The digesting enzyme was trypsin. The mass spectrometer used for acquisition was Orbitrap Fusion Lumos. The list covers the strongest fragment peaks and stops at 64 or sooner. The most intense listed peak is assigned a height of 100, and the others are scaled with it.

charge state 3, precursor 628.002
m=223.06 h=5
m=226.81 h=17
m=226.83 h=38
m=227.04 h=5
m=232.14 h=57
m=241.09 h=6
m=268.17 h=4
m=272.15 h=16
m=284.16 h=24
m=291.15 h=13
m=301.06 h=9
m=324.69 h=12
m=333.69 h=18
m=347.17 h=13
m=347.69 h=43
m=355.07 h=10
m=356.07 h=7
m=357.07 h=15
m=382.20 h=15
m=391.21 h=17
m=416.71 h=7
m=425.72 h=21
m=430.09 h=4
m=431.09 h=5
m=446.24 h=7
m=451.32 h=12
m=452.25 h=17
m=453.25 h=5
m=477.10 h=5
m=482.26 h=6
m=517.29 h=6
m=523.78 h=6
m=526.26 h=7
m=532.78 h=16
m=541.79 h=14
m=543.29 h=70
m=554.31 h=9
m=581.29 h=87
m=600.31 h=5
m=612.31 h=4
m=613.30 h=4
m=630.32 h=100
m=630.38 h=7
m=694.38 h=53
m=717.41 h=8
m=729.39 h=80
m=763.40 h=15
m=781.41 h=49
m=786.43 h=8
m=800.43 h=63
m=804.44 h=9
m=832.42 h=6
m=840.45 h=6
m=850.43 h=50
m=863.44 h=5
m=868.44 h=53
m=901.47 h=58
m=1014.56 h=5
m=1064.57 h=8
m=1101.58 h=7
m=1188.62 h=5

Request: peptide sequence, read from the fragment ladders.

The precursor's neutral mass is 1880.984 Da, given m/z 628.002 and charge 3+.

The y series is read from the C-terminus and starts from water plus a proton (19.018):
y2 232.14: +213.12 = a gap consistent with G + R, or N + V
y3 347.17: +115.03 = D
y4 446.24: +99.07 = V
y5 543.29: +97.05 = P
y6 630.32: +87.03 = S
y7 729.39: +99.07 = V
y8 800.43: +71.04 = A
y9 901.47: +101.04 = T
y10 1014.56: +113.09 = L/I
y11 1101.58: +87.02 = S
y12 1188.62: +87.04 = S
What is left from the last y ion to MH+: 693.37 = unidentified residues

b series from the N-terminal end, starting value H+ (1.007):
b1 452.25: +451.24 = M(+15.99) with the terminal +304.21
b2 581.29: +129.04 = E
b3 694.38: +113.09 = L/I
b4 781.41: +87.03 = S
b5 868.44: +87.03 = S

Combined: [TMTpro]-M[Oxidation]ELSSLTAVSPVD[213.12]. These steps give only the mass of each gap. I and L are not distinguished.

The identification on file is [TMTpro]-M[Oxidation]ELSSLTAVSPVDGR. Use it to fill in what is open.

Gap 213.12 -> GR (213.123)
Whole peptide: calculated 1880.984 Da, measured 1880.984.

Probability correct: 0.99
Explained peaks:
y6 630.32
b2 581.29
y7 729.39
y5 543.29
y8 800.43
y9 901.47
y2 232.14
b3 694.38
b5 868.44
b5-H2O 850.43
b4 781.41
int. VSP 284.16
b1 452.25
y5²⁺ 272.15
b4-H2O 763.40
y3 347.17
b5-CH4SO 804.44
b7-H2O 1064.57
b4-CH4SO 717.41
y11 1101.58
y5-NH3 526.26
b3-CH4SO 630.38
y4 446.24
b2-CH4SO 517.29
a5 840.45
y12 1188.62
y10 1014.56
y6-H2O 612.31
y6-NH3 613.30